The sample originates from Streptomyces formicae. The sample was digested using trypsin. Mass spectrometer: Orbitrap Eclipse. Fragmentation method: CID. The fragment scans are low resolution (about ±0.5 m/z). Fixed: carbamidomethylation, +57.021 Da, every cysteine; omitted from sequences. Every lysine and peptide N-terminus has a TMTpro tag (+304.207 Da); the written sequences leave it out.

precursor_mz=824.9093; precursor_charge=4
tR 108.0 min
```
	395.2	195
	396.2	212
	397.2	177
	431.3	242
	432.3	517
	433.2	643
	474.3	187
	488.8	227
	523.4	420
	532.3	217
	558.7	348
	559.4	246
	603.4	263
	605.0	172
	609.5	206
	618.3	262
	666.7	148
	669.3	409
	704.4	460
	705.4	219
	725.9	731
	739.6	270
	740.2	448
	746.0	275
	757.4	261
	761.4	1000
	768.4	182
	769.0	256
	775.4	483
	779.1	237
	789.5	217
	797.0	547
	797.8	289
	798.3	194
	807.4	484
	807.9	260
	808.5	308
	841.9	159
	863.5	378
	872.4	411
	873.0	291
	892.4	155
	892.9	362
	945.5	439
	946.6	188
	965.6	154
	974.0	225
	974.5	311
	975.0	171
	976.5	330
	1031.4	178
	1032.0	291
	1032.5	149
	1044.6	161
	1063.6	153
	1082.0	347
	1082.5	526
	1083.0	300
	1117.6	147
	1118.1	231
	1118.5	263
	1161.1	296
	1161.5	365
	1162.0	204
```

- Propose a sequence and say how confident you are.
  TIDNDLSATDYTFGFDTAVGIATEAIDR 99%

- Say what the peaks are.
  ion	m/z
y4	474.3
y5 +E	603.4
y6 +T	704.4
y7 +A	775.4
y9 +GI	945.5
y10 +V	1044.6
y14^2+	740.2
y15^2+ +G	768.4
y16^2+ +F	841.9
y17^2+ +T	892.9
y18^2+ +Y	974.0
y19^2+ +D	1031.4
y20^2+ +T	1082.0
y22^2+ +SA	1161.5
b5	863.5
b6 +L	976.5
b7 +S	1063.6
y7-18 or b11^2+	757.4
y21^2+ or b8-17	1117.6
y6 isotope	705.4
y9 isotope	946.6

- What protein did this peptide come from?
  Pyrophosphate--fructose 6-phosphate 1-phosphotransferase (pfp, A0A291Q5P3), residues 126 to 153.

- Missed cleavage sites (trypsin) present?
  No.

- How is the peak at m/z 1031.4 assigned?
  The peak at m/z 1031.4 belongs to y19^2+, i.e. the last 19 residues (DYTFGFDTAVGIATEAIDR), charge 2+.